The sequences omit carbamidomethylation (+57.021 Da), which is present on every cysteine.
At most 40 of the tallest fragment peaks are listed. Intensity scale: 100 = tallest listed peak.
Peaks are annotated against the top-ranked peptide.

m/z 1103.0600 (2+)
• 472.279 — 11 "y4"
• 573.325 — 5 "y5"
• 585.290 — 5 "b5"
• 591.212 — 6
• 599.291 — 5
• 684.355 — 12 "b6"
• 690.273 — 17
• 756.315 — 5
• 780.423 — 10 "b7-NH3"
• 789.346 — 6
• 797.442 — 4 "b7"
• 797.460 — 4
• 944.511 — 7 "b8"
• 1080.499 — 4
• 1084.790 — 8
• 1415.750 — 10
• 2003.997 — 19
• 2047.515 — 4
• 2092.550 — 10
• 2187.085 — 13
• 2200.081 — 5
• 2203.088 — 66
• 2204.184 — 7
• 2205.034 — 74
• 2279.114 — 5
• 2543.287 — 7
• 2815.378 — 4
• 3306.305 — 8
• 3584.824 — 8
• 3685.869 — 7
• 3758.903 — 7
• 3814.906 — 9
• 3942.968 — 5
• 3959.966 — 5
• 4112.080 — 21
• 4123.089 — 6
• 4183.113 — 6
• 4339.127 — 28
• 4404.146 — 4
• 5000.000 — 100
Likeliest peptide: LDELNVLFMQSDGGLTPVEK (very likely, 90%)
Calculated mass: 2204.1035 Da; Matched intensity: 10%; Backbone bonds with an ion: 6 of 19; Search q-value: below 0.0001; Neutral mass: 2204.105 Da

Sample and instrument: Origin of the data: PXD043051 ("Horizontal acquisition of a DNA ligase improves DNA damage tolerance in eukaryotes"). The sample is from Adineta vaga. The sample: material: whole animal soluble protein extract. The enzyme used for digestion was trypsin. Mass spectrometer: timsTOF Pro.